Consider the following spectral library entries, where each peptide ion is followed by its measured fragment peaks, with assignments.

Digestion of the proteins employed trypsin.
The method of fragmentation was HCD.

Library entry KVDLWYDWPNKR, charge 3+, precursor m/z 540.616
Masse 110.0716 Int. 10
Masse 115.0867 Int. 9
Masse 120.0811 Int. 77
Masse 129.1025 Int. 49
Masse 130.0656 Int. 11
Masse 130.0865 Int. 13
Masse 132.0808 Int. 8
Masse 136.0761 Int. 40 [imm(Y)]
Masse 141.0666 Int. 7
Masse 143.0820 Int. 8
Masse 143.1181 Int. 6
Masse 147.1133 Int. 21
Masse 155.0822 Int. 5
Masse 157.1339 Int. 8
Masse 159.0769 Int. 19
Masse 159.0924 Int. 83 [imm(W)]
Masse 170.0610 Int. 5
Masse 173.1287 Int. 29
Masse 175.1194 Int. 33 [y1]
Masse 183.1485 Int. 7
Masse 187.0697 Int. 11
Masse 187.0886 Int. 5
Masse 200.1039 Int. 13
Masse 201.1239 Int. 10
Masse 215.1387 Int. 7
Masse 227.1019 Int. 9
Masse 228.1358 Int. 5
Masse 233.1654 Int. 52
Masse 243.1446 Int. 6
Masse 257.6592 Int. 8 [y4^2]
Masse 261.1599 Int. 12
Masse 263.1041 Int. 7
Masse 274.1881 Int. 50
Masse 376.1857 Int. 11
Masse 417.2563 Int. 6 [y3]
Masse 482.2721 Int. 8
Masse 497.2863 Int. 6 [y4-NH3]
Masse 502.3382 Int. 6
Masse 503.2588 Int. 9
Masse 514.3120 Int. 44 [y4]
Masse 533.2900 Int. 6
Masse 564.2782 Int. 8
Masse 579.2911 Int. 6
Masse 630.3536 Int. 6
Masse 634.2984 Int. 18
Masse 642.3644 Int. 5 [b5]
Masse 660.3669 Int. 5
Masse 662.3793 Int. 5
Masse 693.3204 Int. 8
Masse 698.4584 Int. 39
Masse 700.3919 Int. 19 [y5]
Masse 705.3354 Int. 41
Masse 739.4118 Int. 6
Masse 775.4467 Int. 5
Masse 777.4265 Int. 9
Masse 812.5013 Int. 14
Masse 815.4203 Int. 11 [y6]
Masse 820.3633 Int. 100
Masse 879.3895 Int. 7
Masse 920.4507 Int. 8 [b7]
Masse 935.5037 Int. 5
Masse 940.5549 Int. 9
Masse 967.4306 Int. 40
Masse 978.4805 Int. 9 [y7]
Reliability: firm

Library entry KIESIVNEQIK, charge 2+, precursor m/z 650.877
Masse 110.0715 Int. 12
Masse 129.1024 Int. 100 [y1-H2O]
Masse 130.0866 Int. 8 [y1-NH3]
Masse 136.0759 Int. 6
Masse 147.1130 Int. 14 [y1]
Masse 175.1192 Int. 4
Masse 195.1136 Int. 2
Masse 197.1652 Int. 17
Masse 212.1033 Int. 3
Masse 213.1237 Int. 5
Masse 214.1194 Int. 2 [VN internal]
Masse 214.1915 Int. 5 [a2]
Masse 224.1762 Int. 5 [b2-H2O]
Masse 225.1591 Int. 3 [b2-NH3]
Masse 242.1864 Int. 7 [b2]
Masse 244.0933 Int. 5 [NE internal]
Masse 260.1973 Int. 8 [y2]
Masse 261.1206 Int. 3
Masse 312.1556 Int. 4 [IES-H2O internal]
Masse 325.2253 Int. 2
Masse 330.1663 Int. 4 [IES internal]
Masse 340.1627 Int. 3
Masse 343.1622 Int. 2 [VNE internal]
Masse 353.2195 Int. 5 [b3-H2O]
Masse 370.2455 Int. 3 [y3-H2O]
Masse 371.2308 Int. 9 [b3]
Masse 372.1539 Int. 6 [NEQ internal]
Masse 388.2556 Int. 5 [y3]
Masse 429.2360 Int. 2 [ESIV internal]
Masse 457.2542 Int. 2 [b8^2]
Masse 471.2209 Int. 4 [VNEQ internal]
Masse 515.2817 Int. 3
Masse 517.2991 Int. 6 [y4]
Masse 533.7813 Int. 2
Masse 543.3680 Int. 3
Masse 565.7792 Int. 2
Masse 571.3473 Int. 5 [b5]
Masse 579.2816 Int. 3
Masse 584.3021 Int. 2
Masse 614.3167 Int. 2 [y5-NH3]
Masse 621.3012 Int. 5
Masse 631.3423 Int. 15 [y5]
Masse 641.8751 Int. 2 [parent-H2O^2]
Masse 642.3677 Int. 3 [parent-NH3^2]
Masse 654.3047 Int. 3
Masse 670.4141 Int. 5 [b6]
Masse 672.3238 Int. 2
Masse 685.2972 Int. 4
Masse 730.4110 Int. 17 [y6]
Masse 734.3854 Int. 3
Masse 767.4312 Int. 2 [b7-NH3]
Masse 784.4586 Int. 4 [b7]
Masse 785.4322 Int. 2
Masse 800.3774 Int. 3
Masse 843.4934 Int. 7 [y7]
Masse 862.4449 Int. 3
Masse 896.4600 Int. 3
Masse 913.4937 Int. 7 [b8]
Masse 930.5257 Int. 22 [y8]
Masse 976.4876 Int. 4
Masse 1024.5380 Int. 3 [b9-NH3]
Masse 1041.5592 Int. 12 [b9]
Masse 1059.5693 Int. 41 [y9]
Masse 1172.6549 Int. 17 [y10]
Reliability: firm

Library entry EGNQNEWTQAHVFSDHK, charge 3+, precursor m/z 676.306
Masse 110.0715 Int. 100 [imm(H)]
Masse 120.0813 Int. 10 [imm(F)]
Masse 129.1026 Int. 46 [y1-H2O]
Masse 130.0656 Int. 20
Masse 130.0863 Int. 21 [y1-NH3]
Masse 132.0772 Int. 11
Masse 136.0757 Int. 10
Masse 141.0660 Int. 8
Masse 144.0809 Int. 12
Masse 147.1132 Int. 39 [y1]
Masse 156.0774 Int. 16
Masse 157.1340 Int. 11
Masse 159.0919 Int. 33 [imm(W)]
Masse 169.0612 Int. 34 [b2-H2O]
Masse 173.1297 Int. 10
Masse 175.1196 Int. 14
Masse 185.1288 Int. 14
Masse 187.0716 Int. 8 [b2]
Masse 226.0823 Int. 23 [NE-H2O internal]
Masse 230.1147 Int. 8 [TQ internal]
Masse 238.0830 Int. 11
Masse 243.1091 Int. 13 [NQ internal]
Masse 244.0938 Int. 15 [NE internal]
Masse 266.1616 Int. 22 [y2-H2O]
Masse 276.1570 Int. 9
Masse 283.1043 Int. 57 [b3-H2O]
Masse 284.1725 Int. 69 [y2]
Masse 300.1309 Int. 27 [GNQ internal]
Masse 301.1127 Int. 10 [b3]
Masse 363.1886 Int. 19
Masse 394.1350 Int. 10
Masse 411.1620 Int. 12 [b4-H2O]
Masse 435.2179 Int. 10 [y7^2]
Masse 470.7332 Int. 9 [y8^2]
Masse 486.2326 Int. 14 [y4]
Masse 491.1517 Int. 10
Masse 492.2316 Int. 13
Masse 508.1755 Int. 10
Masse 512.2364 Int. 8
Masse 576.2828 Int. 14 [y10-H2O^2]
Masse 585.2923 Int. 29 [y10^2]
Masse 586.2658 Int. 15
Masse 615.2905 Int. 18 [y5-H2O]
Masse 616.2854 Int. 8
Masse 633.3007 Int. 37 [y5]
Masse 658.3402 Int. 11
Masse 669.8179 Int. 12 [y11-NH3^2]
Masse 678.3353 Int. 15 [y11^2]
Masse 678.8262 Int. 13
Masse 714.3669 Int. 9 [y6-H2O]
Masse 732.3696 Int. 26 [y6]
Masse 733.8415 Int. 13 [y12-H2O^2]
Masse 734.3539 Int. 13
Masse 791.3708 Int. 9 [y13-NH3^2]
Masse 799.8806 Int. 9 [y13^2]
Masse 851.4082 Int. 8 [y7-H2O]
Masse 869.4255 Int. 33 [y7]
Masse 886.4067 Int. 11
Masse 922.4485 Int. 8 [y8-H2O]
Masse 940.4647 Int. 26 [y8]
Masse 1051.4982 Int. 8 [y9-NH3]
Masse 1068.5322 Int. 9 [y9]
Masse 1072.4844 Int. 8
Masse 1169.5656 Int. 20 [y10]
Reliability: firm

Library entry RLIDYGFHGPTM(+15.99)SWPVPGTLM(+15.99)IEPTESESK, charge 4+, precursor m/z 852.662
Masse 110.0716 Int. 25 [imm(H)]
Masse 120.0809 Int. 25 [imm(F)]
Masse 129.1024 Int. 32 [y1-H2O]
Masse 130.0656 Int. 23
Masse 136.0759 Int. 64 [imm(Y)]
Masse 147.1129 Int. 17 [y1]
Masse 155.0817 Int. 17 [GP internal]
Masse 159.0921 Int. 46 [imm(W)]
Masse 169.1337 Int. 29 [PV-CO internal]
Masse 175.1195 Int. 18
Masse 197.1293 Int. 12 [PV internal]
Masse 234.1450 Int. 16 [y2]
Masse 238.1194 Int. 26 [GPT-H2O internal]
Masse 244.0947 Int. 13
Masse 256.1310 Int. 27 [GPT internal]
Masse 261.1279 Int. 14 [LM(+15.99) internal]
Masse 323.2097 Int. 13
Masse 407.1582 Int. 14
Masse 450.2191 Int. 15 [y4]
Masse 452.2497 Int. 17 [PVPGT internal]
Masse 498.3095 Int. 35 [b4]
Masse 516.2488 Int. 18 [PGTLM(+15.99) internal]
Masse 530.2768 Int. 12 [b9^2]
Masse 538.2742 Int. 34
Masse 550.6035 Int. 10
Masse 550.9391 Int. 12
Masse 620.3167 Int. 10 [b11-H2O^2]
Masse 629.3276 Int. 20 [b11^2]
Masse 667.3176 Int. 20
Masse 702.8447 Int. 21 [b12^2]
Masse 737.3504 Int. 42 [b13-H2O^2]
Masse 746.3563 Int. 45 [b13^2]
Masse 759.3660 Int. 19
Masse 767.8709 Int. 37 [y14^2]
Masse 777.3638 Int. 100 [y7]
Masse 780.3987 Int. 16
Masse 785.4171 Int. 13
Masse 794.6874 Int. 54
Masse 808.3994 Int. 15 [y15-H2O^2]
Masse 816.4177 Int. 15
Masse 823.3889 Int. 27
Masse 825.3973 Int. 45
Masse 830.3943 Int. 30 [b14-H2O^2]
Masse 839.3979 Int. 32 [b14^2]
Masse 878.9160 Int. 17 [b15-H2O^2]
Masse 888.4019 Int. 21 [y8-H2O]
Masse 905.4531 Int. 15
Masse 906.4097 Int. 40 [y8]
Masse 911.4515 Int. 12
Masse 923.4584 Int. 20
Masse 924.4365 Int. 14
Masse 937.4591 Int. 79 [b16^2]
Masse 990.5449 Int. 15
Masse 1002.5157 Int. 27 [b8]
Masse 1019.4883 Int. 41 [y9]
Masse 1029.5684 Int. 43
Masse 1056.0175 Int. 13 [b19-H2O^2]
Masse 1059.5367 Int. 11 [b9]
Masse 1102.5358 Int. 13 [y10-CH4SO]
Masse 1104.5884 Int. 21
Masse 1166.5298 Int. 24 [y10]
Masse 1346.6736 Int. 16
Masse 1470.7274 Int. 11 [b26-H2O^2]
Masse 1534.7260 Int. 11 [y14]
Reliability: firm

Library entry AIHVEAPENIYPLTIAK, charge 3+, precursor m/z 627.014
Masse 110.0716 Int. 57 [imm(H)]
Masse 115.0870 Int. 7
Masse 120.0812 Int. 67
Masse 129.1026 Int. 38 [y1-H2O]
Masse 130.0659 Int. 8
Masse 130.0865 Int. 16 [y1-NH3]
Masse 136.0761 Int. 100 [imm(Y)]
Masse 141.1026 Int. 10 [AP-CO internal]
Masse 143.1181 Int. 11
Masse 147.1133 Int. 24 [y1]
Masse 155.0822 Int. 10
Masse 157.1344 Int. 7 [a2]
Masse 159.0926 Int. 14
Masse 166.0867 Int. 7
Masse 169.0979 Int. 11 [AP internal]
Masse 169.1346 Int. 8
Masse 171.1140 Int. 7
Masse 173.0927 Int. 12
Masse 173.1293 Int. 11
Masse 175.1197 Int. 29
Masse 183.1497 Int. 29 [PL-CO internal]
Masse 187.0720 Int. 7
Masse 187.1453 Int. 11 [LT-CO internal]
Masse 197.1304 Int. 9 [LT-H2O internal]
Masse 199.1091 Int. 7 [PE-CO internal]
Masse 199.1811 Int. 8
Masse 200.1399 Int. 20 [y2-H2O]
Masse 201.1249 Int. 8 [y2-NH3]
Masse 207.1126 Int. 7
Masse 211.1443 Int. 15 [PL internal]
Masse 215.1404 Int. 13 [LT internal]
Masse 218.1510 Int. 11 [y2]
Masse 225.7685 Int. 8
Masse 227.1035 Int. 9 [PE internal]
Masse 228.1356 Int. 10 [NI internal]
Masse 249.1610 Int. 8
Masse 272.1729 Int. 7
Masse 294.1824 Int. 17 [PLT-H2O internal]
Masse 312.1937 Int. 22 [PLT internal]
Masse 321.7166 Int. 13 [y6^2]
Masse 322.1874 Int. 30 [b3]
Masse 341.1452 Int. 15 [PEN internal]
Masse 359.6984 Int. 13 [b7^2]
Masse 407.2662 Int. 9
Masse 421.2580 Int. 14 [b4]
Masse 432.2819 Int. 15 [y4]
Masse 436.1963 Int. 14
Masse 437.2133 Int. 11 [HVEA internal]
Masse 464.1880 Int. 16
Masse 477.7692 Int. 9
Masse 496.3233 Int. 7
Masse 545.3651 Int. 7 [y5]
Masse 550.2994 Int. 25 [b5]
Masse 569.8586 Int. 8
Masse 599.2570 Int. 15
Masse 610.2325 Int. 9
Masse 621.3379 Int. 62 [b6]
Masse 642.4189 Int. 69 [y6]
Masse 805.4866 Int. 27 [y7]
Masse 847.4328 Int. 18 [b8]
Masse 890.4568 Int. 7
Masse 954.5219 Int. 11
Masse 961.4802 Int. 29 [b9]
Masse 1074.5597 Int. 8 [b10]
Reliability: firm